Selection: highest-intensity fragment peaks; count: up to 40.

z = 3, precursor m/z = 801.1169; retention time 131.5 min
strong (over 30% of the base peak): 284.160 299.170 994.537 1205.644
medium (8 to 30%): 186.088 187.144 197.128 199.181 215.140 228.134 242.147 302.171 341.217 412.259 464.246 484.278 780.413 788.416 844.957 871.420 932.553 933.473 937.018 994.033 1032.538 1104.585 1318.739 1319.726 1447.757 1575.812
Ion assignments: {"464.25": "y4", "932.55": "y8", "1104.59": "y10", "1205.64": "y11", "1318.74": "y12", "1447.76": "y13", "1575.81": "y14", "788.42": "y14++", "844.96": "y15++", "937.02": "y17++", "994.03": "y18++", "302.17": "b3", "284.16": "b3-H2O", "186.09": "internal-NA", "187.14": "internal-TL-CO", "197.13": "internal-TL-H2O", "215.14": "internal-TL", "228.13": "internal-IN", "242.15": "internal-IQ", "299.17": "internal-INA", "341.22": "internal-LIN"}
Best hit: STLINAIIQEITGDKNIITTSR [0.99]
Elemental formula: C103H181N29O36
Monoisotopic mass: 2400.3224 Da
Mass error: +2.7 ppm
Matched intensity: 76%
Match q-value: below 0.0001
Protein match: Ribosome biogenesis GTPase YqeH (yqeH, A0AAX1K293)
Observed mass: 2400.329 Da

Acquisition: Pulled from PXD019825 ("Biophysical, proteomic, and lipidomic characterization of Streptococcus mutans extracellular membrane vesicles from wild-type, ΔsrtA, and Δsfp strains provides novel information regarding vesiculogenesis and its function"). In terms of species, the sample is from Streptococcus mutans serotype C. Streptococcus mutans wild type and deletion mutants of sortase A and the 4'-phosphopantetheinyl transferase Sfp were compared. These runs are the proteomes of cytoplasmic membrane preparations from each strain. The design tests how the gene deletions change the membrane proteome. Conditions of this sample: material: cytoplasmic membrane; medium: Terleckyj defined medium; genotype: srtA deletion. The proteins had been digested by trypsin. Data were collected on Q Exactive HF.